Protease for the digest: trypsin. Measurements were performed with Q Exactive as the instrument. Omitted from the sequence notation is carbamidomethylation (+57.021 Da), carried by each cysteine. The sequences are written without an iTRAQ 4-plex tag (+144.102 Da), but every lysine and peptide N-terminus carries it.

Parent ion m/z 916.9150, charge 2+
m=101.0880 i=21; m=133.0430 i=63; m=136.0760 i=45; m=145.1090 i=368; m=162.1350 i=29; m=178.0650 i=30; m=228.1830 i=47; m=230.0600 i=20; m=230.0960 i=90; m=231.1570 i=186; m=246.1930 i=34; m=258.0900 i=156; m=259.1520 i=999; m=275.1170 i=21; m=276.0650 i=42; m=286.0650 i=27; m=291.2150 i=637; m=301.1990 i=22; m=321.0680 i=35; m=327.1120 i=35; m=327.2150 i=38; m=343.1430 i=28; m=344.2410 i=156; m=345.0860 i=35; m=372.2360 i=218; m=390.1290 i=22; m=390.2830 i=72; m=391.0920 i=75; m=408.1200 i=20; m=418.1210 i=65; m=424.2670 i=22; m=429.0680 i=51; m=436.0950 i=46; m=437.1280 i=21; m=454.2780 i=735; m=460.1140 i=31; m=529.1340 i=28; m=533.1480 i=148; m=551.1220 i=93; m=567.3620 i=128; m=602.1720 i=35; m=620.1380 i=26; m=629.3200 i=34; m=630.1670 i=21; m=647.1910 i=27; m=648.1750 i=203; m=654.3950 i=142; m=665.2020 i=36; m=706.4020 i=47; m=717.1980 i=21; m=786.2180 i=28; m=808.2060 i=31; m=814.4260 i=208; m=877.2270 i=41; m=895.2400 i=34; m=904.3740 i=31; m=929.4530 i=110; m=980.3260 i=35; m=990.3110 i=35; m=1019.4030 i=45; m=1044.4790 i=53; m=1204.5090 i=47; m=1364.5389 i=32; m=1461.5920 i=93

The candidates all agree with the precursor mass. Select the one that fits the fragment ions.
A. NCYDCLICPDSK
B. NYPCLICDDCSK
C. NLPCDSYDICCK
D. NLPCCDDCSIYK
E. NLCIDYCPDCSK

NLPCCDDCSIYK, option D. Matches (b and y ions) = 2 for A, 2 for B, 7 for C, 15 for D and 4 for E.

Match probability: 0.99
Explained peaks: 291.2150 y1, 454.2780 y2, 567.3620 y3, 654.3950 y4, 814.4260 y5, 929.4530 y6, 1044.4790 y7, 1204.5090 y8, 1364.5389 y9, 1461.5920 y10, 259.1520 b1, 372.2360 b2, 629.3200 b4, 904.3740 b6, 1019.4030 b7, 231.1570 a1, 344.2410 a2, 230.0960 internal PC-CO, 258.0900 internal PC, 276.0650 internal CD, 321.0680 internal CC, 391.0920 internal CDD, 418.1210 internal PCC, 436.0950 internal CCD, 533.1480 internal PCCD, 551.1220 internal CCDD, 648.1750 internal PCCDD, 808.2060 internal PCCDDC, 133.0430 imm. C(cam), 136.0760 imm. Y, 145.1090 intact tag